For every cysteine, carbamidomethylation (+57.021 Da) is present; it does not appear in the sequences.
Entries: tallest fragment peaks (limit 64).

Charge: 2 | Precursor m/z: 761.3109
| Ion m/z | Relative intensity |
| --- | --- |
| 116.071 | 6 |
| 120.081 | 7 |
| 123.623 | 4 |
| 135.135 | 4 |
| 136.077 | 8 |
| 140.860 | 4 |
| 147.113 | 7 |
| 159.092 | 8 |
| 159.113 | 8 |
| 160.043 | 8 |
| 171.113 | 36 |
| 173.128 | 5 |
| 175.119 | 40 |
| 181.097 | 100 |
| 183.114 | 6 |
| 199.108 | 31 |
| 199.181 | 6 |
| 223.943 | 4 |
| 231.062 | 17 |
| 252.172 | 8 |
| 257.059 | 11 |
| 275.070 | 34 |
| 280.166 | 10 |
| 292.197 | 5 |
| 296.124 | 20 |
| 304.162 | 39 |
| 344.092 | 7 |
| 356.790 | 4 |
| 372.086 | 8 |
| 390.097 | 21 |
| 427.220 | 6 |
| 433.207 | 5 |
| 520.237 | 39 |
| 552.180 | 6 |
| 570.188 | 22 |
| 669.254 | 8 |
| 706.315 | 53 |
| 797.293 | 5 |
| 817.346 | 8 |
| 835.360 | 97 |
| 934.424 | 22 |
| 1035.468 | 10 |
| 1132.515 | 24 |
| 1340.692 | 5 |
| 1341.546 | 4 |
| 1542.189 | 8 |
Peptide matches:
* (fo)-MDDPTVEWSEER (confidence 80%)
* another sequence or form (confidence 20%)
Precursor neutral mass: 1520.607 Da
Ion assignments:
159.09 → imm. W
160.04 → b1
171.11 → int(PT-CO)
175.12 → y1
181.10 → int(PT-H2O)
199.11 → int(PT)
231.06 → int(DD)
257.06 → b2-H2O
275.07 → b2
304.16 → y2
372.09 → b3-H2O
390.10 → b3
427.22 → int(PTVE)
433.21 → y3
520.24 → y4
570.19 → b5-H2O
669.25 → b6-H2O
706.32 → y5
817.35 → y6-H2O
835.36 → y6
934.42 → y7
1035.47 → y8

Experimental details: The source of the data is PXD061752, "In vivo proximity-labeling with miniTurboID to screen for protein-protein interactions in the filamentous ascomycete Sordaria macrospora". The specimen is from Sordaria macrospora. The sample: material: mycelium, biotin affinity-enriched proteins; medium: Biomalt maize medium. Protein cleavage by trypsin. Which instrument? Q Exactive HF. Fragment m/z values are singly charged equivalents where a charge could be assigned, and as recorded otherwise.